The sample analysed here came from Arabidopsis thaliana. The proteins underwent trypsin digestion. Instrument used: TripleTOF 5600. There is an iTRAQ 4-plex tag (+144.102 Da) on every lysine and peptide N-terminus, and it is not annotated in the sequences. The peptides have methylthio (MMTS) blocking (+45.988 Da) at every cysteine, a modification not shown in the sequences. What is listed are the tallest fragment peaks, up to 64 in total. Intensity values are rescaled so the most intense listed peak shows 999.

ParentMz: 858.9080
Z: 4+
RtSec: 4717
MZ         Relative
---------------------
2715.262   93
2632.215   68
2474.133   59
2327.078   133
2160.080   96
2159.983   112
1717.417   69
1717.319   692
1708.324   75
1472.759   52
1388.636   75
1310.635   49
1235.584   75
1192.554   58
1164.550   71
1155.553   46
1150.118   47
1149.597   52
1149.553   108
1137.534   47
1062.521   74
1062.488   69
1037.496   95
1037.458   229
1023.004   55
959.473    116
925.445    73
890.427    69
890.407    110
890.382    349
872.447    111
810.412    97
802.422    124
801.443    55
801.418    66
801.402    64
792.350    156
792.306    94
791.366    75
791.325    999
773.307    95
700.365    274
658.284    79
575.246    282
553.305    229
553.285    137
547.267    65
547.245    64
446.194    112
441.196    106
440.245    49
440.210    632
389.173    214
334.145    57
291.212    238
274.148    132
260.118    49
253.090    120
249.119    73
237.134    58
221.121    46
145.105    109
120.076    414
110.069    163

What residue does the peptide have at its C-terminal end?
Lysine, written K.

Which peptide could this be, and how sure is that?
EDGETDVFVHDVNRPVEDEFSATFLCK
Match confidence: very high

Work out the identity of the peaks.
b6 791.325; y2 440.210; b7 890.382; b4 575.246; y4 700.365; y1 291.212; y3 553.305; b8 1037.458; b2 389.173; imm. H 110.069; b13-H2O²⁺ 792.350; b19 2327.078; b1 274.148; y7 959.473; b3 446.194; y17 2159.983; y6 872.447; internal-PVED 441.196; b6-H2O 773.307; b23-H2O 2715.262; b5-H2O 658.284; y9 1235.584; b11 1388.636; b22 2632.215; y5 801.418; a4 547.245; b20 2474.133; internal-VH 237.134; y16²⁺ 1023.004